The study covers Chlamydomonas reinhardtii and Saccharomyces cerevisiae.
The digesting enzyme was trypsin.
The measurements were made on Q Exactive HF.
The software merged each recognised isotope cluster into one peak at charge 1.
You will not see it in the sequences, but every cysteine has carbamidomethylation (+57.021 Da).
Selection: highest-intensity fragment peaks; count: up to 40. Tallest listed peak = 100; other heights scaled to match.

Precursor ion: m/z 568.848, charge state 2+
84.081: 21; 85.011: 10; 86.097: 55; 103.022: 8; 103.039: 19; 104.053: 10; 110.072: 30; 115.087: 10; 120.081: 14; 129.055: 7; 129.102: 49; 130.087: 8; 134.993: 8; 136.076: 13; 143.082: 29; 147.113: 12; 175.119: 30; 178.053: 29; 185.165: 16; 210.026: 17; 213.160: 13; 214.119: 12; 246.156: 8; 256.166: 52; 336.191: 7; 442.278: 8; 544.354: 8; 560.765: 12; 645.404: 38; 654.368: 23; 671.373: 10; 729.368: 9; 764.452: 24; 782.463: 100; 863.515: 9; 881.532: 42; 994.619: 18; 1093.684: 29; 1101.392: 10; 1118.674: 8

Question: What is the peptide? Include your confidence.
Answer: {"[Carbamyl]-VLVHTQIRK": "fairly high, 85%"}

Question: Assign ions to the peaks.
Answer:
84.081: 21 immonium K-17; 85.011: 10 none; 86.097: 55 immonium L/I; 103.022: 8 none; 103.039: 19 none; 104.053: 10 none; 110.072: 30 immonium H; 115.087: 10 a1; 120.081: 14 none; 129.055: 7 none; 129.102: 49 y1-18; 130.087: 8 y1-17; 134.993: 8 none; 136.076: 13 none; 143.082: 29 b1; 147.113: 12 y1; 175.119: 30 none; 178.053: 29 none; 185.165: 16 LV-28 internal; 210.026: 17 none; 213.160: 13 LV internal; 214.119: 12 none; 246.156: 8 none; 256.166: 52 b2; 336.191: 7 none; 442.278: 8 none; 544.354: 8 y4; 560.765: 12 none; 645.404: 38 y5; 654.368: 23 none; 671.373: 10 none; 729.368: 9 none; 764.452: 24 y6-18; 782.463: 100 y6; 863.515: 9 y7-18; 881.532: 42 y7; 994.619: 18 y8; 1093.684: 29 none; 1101.392: 10 none; 1118.674: 8 none

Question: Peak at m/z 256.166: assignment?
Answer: m/z 256.166 is b2: the first 2 residues (VL), charge 1+.

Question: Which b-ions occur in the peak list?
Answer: b1 and b2.

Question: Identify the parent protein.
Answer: Large ribosomal subunit protein uL3 (RPL3, P14126, Saccharomyces cerevisiae), residues 160 to 168.